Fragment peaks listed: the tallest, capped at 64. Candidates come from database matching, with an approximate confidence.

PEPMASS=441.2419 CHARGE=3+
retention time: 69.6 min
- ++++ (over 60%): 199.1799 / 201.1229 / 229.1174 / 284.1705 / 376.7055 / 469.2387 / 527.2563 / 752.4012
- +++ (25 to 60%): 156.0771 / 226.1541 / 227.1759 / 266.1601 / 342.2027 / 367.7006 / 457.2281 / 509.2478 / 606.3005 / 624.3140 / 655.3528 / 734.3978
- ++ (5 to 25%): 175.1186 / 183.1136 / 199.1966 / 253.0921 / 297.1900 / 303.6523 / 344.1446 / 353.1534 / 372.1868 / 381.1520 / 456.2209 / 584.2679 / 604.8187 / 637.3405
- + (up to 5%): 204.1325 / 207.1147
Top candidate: ILDLDPKAGDHK
Match confidence: almost certain, 99%
Elemental formula: C58H96N16O19; Monoisotopic mass: 1320.7038 Da; Precursor error: +0.1 ppm; Intensity explained: 91%; Measured neutral mass: 1320.704 Da
Ions assigned: 284.1705 [y2]; 456.2209 [y4]; 527.2563 [y5]; 655.3528 [y6]; 752.4012 [y7]; 376.7055 [y7(2+)]; 604.8187 [y11(2+)]; 227.1759 [b2]; 342.2027 [b3]; 266.1601 [y2-H2O]; 509.2478 [y5-H2O]; 637.3405 [y6-H2O]; 734.3978 [y7-H2O]; 367.7006 [y7-H2O(2+)]; 199.1799 [a2]; 201.1229 [int LD-CO]; 226.1541 [int PK]; 229.1174 [int LD]; 253.0921 [int DH]; 297.1900 [int PKA]; 344.1446 [int DLD]; 372.1868 [int KAGD]; 381.1520 [int AGDH]; 457.2281 [int LDLD]; 469.2387 [int PKAGD]; 606.3005 [int PKAGDH]

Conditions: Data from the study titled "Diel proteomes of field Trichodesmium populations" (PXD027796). Digested with trypsin. The data come from Q Exactive HF.